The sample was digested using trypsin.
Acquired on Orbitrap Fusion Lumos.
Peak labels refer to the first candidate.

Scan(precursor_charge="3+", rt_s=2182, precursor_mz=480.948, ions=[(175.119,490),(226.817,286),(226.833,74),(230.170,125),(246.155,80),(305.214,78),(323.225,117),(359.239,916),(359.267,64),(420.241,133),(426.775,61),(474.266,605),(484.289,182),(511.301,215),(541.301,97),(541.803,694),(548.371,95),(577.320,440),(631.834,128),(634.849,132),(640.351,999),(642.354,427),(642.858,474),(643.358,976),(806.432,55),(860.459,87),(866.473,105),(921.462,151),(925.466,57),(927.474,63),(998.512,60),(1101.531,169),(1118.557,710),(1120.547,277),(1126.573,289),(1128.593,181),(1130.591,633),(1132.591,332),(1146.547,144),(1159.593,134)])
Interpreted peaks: 359.239 = y_3 | 541.803 = b_4^2 | 474.266 = y_4 | 175.119 = y_1 | 577.320 = b_5^2 | 511.301 = y_6^2 | 484.289 = b_3^2 | 420.241 = b_1 | 305.214 = whole tag | 426.775 = b_2^2
Sequence: (tmtpro)-DK(tmtpro)DDAIR - 99%
Modified residues: a TMTpro tag on the N-terminus and a TMTpro tag on K2
Explained intensity: 34%
Backbone bonds with an ion: 6 of 6
Precursor neutral mass: 1439.822 Da